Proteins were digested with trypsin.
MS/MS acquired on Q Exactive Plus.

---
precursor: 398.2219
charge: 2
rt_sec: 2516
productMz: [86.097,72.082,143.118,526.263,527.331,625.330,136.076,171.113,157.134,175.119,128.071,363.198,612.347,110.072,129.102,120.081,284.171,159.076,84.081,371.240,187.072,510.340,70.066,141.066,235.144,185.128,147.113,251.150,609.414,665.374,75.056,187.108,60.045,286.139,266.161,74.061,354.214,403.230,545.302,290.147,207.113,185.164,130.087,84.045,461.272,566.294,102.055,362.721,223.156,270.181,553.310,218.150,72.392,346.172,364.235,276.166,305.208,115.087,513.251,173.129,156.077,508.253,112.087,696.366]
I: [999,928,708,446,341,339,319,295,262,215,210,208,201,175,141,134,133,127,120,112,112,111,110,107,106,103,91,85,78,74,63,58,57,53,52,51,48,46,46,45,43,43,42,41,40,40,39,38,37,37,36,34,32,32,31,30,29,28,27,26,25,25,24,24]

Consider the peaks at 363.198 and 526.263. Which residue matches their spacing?
The spacing comes out at 163.065. That corresponds to tyrosine (Y), residue mass 163.063.

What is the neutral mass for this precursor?
It comes to 794.429 Da, via (m/z − 1.00728) × 2.

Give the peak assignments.
60.05 → imm(S)
72.08 → imm(V)
74.06 → imm(T)
86.10 → imm(L/I)
112.09 → imm(R-NH3)
136.08 → imm(Y)
143.12 → a2
171.11 → b2
175.12 → y1
270.18 → b3
276.17 → y2
346.17 → y3-NH3
363.20 → y3
508.25 → y4-H2O
526.26 → y4
625.33 → y5

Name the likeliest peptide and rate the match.
* GIVYSTR (99%)

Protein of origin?
DNA gyrase subunit A, chloroplastic/mitochondrial (GYRA, Q9CAF6), residues 659 to 665; the same sequence is also encoded elsewhere (other genes: 1).

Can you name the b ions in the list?
b2 and b3.

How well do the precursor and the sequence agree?
m/z calculated: 398.2216. Resulting error: +0.7 ppm.